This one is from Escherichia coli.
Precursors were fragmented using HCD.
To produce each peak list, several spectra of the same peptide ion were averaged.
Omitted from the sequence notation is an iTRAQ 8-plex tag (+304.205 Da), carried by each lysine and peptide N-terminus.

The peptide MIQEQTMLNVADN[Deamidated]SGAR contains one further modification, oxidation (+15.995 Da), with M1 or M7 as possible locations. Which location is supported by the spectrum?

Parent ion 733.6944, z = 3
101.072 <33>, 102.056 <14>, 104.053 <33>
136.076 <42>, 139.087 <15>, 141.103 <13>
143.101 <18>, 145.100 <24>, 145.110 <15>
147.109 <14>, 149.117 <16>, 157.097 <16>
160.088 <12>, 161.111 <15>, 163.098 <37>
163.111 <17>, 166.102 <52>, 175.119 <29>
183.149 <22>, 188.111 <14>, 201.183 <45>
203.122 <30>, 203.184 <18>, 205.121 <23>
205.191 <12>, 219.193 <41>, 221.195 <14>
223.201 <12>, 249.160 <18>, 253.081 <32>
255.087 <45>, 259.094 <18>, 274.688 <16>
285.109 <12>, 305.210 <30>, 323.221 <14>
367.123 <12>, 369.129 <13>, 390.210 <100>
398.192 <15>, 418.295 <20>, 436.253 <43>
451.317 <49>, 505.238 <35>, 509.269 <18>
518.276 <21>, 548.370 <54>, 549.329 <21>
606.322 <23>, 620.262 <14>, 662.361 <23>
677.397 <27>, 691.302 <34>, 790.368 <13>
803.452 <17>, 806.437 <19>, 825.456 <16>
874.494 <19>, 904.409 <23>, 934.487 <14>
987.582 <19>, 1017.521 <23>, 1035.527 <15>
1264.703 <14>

The site is M7, and the peptide is written MIQEQTM[Oxidation]LNVADN[Deamidated]SGAR. The ions b1 at 436.253, b2 at 549.329 and b3 at 677.397 fit M7 and not M1.

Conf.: near certain
Identified fragments:
ion	m/z
Imm-Q	101.07
Imm-E	102.06
Imm-M	104.05
y1	175.12
whole tag	305.21
y4	390.21
b1	436.25
y5	505.24
b2	549.33
y6	620.26
b3	677.40
y7	691.30
y8	790.37
b4	806.44
y9	904.41
b5	934.49
b6	1035.53